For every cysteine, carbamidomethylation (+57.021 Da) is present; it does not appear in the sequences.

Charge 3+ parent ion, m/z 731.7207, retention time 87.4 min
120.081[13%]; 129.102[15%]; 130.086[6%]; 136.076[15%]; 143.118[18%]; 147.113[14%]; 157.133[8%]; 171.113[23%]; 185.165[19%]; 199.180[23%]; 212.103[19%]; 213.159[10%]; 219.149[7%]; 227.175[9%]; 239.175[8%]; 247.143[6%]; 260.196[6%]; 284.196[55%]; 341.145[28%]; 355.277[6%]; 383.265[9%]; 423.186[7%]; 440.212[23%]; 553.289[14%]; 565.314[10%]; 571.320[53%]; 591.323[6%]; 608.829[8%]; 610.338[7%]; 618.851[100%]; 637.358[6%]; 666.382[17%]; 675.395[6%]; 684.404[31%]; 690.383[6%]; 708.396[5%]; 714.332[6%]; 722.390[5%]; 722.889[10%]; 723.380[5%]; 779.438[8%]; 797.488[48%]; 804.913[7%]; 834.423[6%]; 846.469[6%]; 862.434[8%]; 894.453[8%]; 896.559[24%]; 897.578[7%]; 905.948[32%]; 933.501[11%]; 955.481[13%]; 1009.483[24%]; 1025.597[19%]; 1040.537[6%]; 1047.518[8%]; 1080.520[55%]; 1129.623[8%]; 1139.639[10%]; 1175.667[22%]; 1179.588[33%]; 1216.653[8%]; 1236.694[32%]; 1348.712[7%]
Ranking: {"LGLVSDACTTPFSVEKELVK": "high"}
PTMs: only the fixed ones | Elemental formula: C97H161N23O32S | Calculated monoisotopic mass: 2192.1399 Da | Mass error: +0.2 ppm | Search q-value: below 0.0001 | Species: Bacteroides intestinalis | Measured neutral mass: 2192.140 Da | Order not shown by the fragments: A7-T10, P11-V19
Peak labels:
* 120.081 = imm(F)
* 129.102 = y1-H2O
* 130.086 = y1-NH3
* 143.118 = a2
* 147.113 = y1
* 171.113 = b2
* 284.196 = b3
* 383.265 = b4
* 804.913 = y14 2+
* 862.434 = y15 2+
* 905.948 = y16 2+
* 955.481 = y17 2+
* 1040.537 = y19 2+
* 1175.667 = y10
Likely also present: IIPNEVLLPEVAR, 2+, precursor 731.93. Ions: b2 227.175, y5 571.320, b6 666.382, y6 684.404, y7 797.488, y8 896.559, y9 1025.597, y10 1139.639, y11 1236.694

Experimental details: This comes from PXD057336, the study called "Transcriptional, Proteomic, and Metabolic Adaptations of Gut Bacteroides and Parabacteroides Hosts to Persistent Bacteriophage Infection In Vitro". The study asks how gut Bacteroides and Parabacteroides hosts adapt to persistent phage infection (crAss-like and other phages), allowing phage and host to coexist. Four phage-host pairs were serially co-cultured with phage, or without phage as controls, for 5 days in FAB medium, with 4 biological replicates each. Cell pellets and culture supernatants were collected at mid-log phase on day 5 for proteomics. The protease here was trypsin. The peptide ions were fragmented by HCD; the mass spectrometer was Orbitrap Exploris 480.